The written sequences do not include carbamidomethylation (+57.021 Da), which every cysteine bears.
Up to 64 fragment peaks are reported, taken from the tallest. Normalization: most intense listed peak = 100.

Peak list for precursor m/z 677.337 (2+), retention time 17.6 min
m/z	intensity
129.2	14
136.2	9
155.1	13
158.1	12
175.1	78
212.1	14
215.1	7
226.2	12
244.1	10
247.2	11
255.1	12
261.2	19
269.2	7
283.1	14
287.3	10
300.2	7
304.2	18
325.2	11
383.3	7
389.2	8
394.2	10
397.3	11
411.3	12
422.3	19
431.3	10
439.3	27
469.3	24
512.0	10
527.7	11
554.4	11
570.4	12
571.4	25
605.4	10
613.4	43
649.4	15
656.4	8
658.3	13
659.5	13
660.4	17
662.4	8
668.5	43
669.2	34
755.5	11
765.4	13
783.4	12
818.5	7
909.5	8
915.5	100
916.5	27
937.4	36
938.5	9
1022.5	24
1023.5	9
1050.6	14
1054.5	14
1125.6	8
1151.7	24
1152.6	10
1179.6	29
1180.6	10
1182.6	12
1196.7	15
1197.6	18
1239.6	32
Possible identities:
#1 PGGARPCSPGLER 99%
Chemical formula: C55H92N20O18S
Theoretical neutral mass: 1352.6619 Da
Matched intensity: 62%
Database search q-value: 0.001
Protein: Inositol-trisphosphate 3-kinase A (ITPKA, P23677)
Location: 13-25
Annotated peaks:
* 155.1 = b2
* 158.1 = y1-NH3
* 175.1 = y1
* 212.1 = b3
* 255.1 = a4
* 283.1 = b4
* 304.2 = y2
* 383.3 = b8-H2O(2+)
* 411.3 = a5
* 422.3 = b5-NH3
* 439.3 = b5
* 571.4 = y5
* 658.3 = y6
* 668.5 = parent-H2O(2+)
* 669.2 = parent-NH3(2+)
* 765.4 = b8-H2O
* 783.4 = b8
* 818.5 = y7
* 909.5 = a10
* 915.5 = y8
* 916.5 = y8 isotope
* 937.4 = b10
* 938.5 = b10 isotope
* 1022.5 = a11
* 1050.6 = b11
* 1054.5 = y9-NH3
* 1125.6 = y10-NH3
* 1179.6 = b12
* 1180.6 = b12 isotope
* 1182.6 = y11-NH3
* 1239.6 = y12-NH3

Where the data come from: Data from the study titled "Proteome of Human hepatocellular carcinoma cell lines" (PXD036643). The sample was taken from Homo sapiens. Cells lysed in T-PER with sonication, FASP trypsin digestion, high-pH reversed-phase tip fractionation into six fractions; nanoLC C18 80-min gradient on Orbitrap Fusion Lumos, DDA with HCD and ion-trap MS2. Recorded for this sample: run type: fraction series; strain: HCCLM3; material: cultured cells; health: hepatocellular carcinoma; medium: DMEM with 10% fetal bovine serum; extract: whole-cell lysate tryptic peptides, high-pH reversed-phase fractionated; fraction: 3. Digestion protease: trypsin. Fragmentation was done with HCD. Fragment masses are of low resolution, good to about 0.5 m/z.